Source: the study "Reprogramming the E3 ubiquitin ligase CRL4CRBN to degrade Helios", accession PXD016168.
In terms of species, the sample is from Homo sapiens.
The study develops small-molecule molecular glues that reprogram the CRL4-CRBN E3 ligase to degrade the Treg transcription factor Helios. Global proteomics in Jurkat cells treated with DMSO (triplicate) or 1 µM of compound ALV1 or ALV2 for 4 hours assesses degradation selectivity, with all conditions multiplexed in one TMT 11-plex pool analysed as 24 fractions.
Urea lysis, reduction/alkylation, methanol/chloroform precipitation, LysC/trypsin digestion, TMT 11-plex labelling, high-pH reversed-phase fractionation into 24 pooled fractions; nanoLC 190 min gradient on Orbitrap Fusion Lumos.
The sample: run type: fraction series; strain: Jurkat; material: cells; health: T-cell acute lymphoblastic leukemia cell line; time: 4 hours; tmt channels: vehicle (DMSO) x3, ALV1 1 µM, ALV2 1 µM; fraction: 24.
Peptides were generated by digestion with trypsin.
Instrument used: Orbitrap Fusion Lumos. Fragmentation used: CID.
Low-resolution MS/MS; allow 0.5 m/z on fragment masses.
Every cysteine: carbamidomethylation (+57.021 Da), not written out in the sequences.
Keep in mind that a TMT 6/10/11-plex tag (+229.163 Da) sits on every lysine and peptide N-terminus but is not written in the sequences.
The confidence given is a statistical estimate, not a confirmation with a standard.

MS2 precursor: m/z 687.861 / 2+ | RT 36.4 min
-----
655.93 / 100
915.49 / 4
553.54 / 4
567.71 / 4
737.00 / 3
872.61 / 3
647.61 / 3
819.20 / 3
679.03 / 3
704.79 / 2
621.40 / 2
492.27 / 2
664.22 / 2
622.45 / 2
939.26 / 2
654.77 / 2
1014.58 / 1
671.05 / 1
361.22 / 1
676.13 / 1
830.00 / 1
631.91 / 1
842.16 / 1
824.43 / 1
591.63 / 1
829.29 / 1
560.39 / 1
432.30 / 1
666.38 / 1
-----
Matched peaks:
prec-H2O++	679.03
Call: MAQEYM[Oxidation]K
Estimated confidence: fairly high, 90%
Alternative assignments: n/a
Modified residues: oxidation on M6
Molecular formula: C54[13C]8H101N11[15N]2O17S2
Calculated monoisotopic mass: 1373.7089 Da
Backbone bonds with an ion: 0 of 6
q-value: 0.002
Protein's organism: Homo sapiens
Residues whose order the peaks leave open: M1-K7